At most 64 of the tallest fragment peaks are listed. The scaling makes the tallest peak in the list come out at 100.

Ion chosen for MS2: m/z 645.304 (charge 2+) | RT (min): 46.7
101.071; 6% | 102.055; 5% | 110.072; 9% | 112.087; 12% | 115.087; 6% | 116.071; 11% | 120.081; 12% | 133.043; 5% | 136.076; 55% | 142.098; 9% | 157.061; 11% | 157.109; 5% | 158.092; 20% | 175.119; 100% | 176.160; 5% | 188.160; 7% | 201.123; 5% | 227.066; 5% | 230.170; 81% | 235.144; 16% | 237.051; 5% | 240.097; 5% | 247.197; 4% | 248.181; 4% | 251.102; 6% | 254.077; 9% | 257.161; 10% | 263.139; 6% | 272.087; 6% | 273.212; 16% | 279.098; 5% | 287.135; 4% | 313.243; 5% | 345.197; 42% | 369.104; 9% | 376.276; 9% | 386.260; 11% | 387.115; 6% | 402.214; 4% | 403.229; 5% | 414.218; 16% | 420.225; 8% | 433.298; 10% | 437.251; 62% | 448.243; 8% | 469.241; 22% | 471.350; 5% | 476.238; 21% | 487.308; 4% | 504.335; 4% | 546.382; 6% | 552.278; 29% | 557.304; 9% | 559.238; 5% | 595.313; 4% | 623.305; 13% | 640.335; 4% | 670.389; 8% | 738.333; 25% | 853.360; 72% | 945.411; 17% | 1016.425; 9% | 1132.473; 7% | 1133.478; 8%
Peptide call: (tmt)-DMFDDYVR, probability 99%
Modified residues: a TMT 6/10/11-plex tag on the N-terminus; Intensity explained: 68%; Backbone bonds with an ion: 7 of 7; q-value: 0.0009; Organism: Mus musculus; Measured neutral mass: 1288.593 Da
Fragment annotation: 112.09 [R-NH3 immonium], 120.08 [F immonium], 136.08 [Y immonium], 157.11 [y1-H2O], 158.09 [y1-NH3], 175.12 [y1], 230.17 [tag ion], 235.14 [int. YV-CO], 251.10 [int. DY-CO], 257.16 [y2-NH3], 263.14 [int. YV], 279.10 [int. DY], 345.20 [b1], 420.23 [y3-NH3], 437.25 [y3], 448.24 [a2], 476.24 [b2], 552.28 [y4], 595.31 [a3], 623.31 [b3], 738.33 [b4], 853.36 [b5], 945.41 [y7], 1016.43 [b6]

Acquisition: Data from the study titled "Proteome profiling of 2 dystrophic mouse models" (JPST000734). Species of origin: Mus musculus. The sample: strain: C57BL/6 background; material: tibialis anterior muscle; health: mixed: healthy and Duchenne muscular dystrophy models; multiplexed genotypes: wild type, mdx, mdx52 (3 mice each); fraction: IEF fraction 08. The peptides result from digestion with trypsin. MS2 spectra: HCD, acquired on Q Exactive.